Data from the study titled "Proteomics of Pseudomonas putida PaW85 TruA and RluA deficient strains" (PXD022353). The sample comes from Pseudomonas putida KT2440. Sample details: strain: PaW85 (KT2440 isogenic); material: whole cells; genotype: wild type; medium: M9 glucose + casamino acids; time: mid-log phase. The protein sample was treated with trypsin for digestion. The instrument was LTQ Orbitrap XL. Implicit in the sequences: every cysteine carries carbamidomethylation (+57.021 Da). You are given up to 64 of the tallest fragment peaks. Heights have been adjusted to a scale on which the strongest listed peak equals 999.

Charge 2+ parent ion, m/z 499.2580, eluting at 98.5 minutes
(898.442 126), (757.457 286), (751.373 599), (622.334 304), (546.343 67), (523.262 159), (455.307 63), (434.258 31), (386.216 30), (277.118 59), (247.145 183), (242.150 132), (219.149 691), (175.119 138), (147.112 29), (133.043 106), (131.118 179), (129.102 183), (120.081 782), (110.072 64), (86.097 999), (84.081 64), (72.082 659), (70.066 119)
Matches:
1. VFEVNYAR	near certain, 99%
Modified residues: none; Molecular formula: C46H68N12O13; Monoisotopic mass: 996.5029 Da; Precursor mass error: -1.4 ppm; Explained intensity: 61%; Bonds covered: 5 of 7; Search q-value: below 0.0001; Protein match: DNA helicase-related protein (PP_3691, Q88GN0); Protein positions: 1433-1440; Measured neutral mass: 996.501 Da
What each peak is:
y1	175.119
y4	523.262
y5	622.334
y6	751.373
y7	898.442
b2	247.145
a2	219.149
internal FE	277.118
Imm-V	72.082
Imm-F	120.081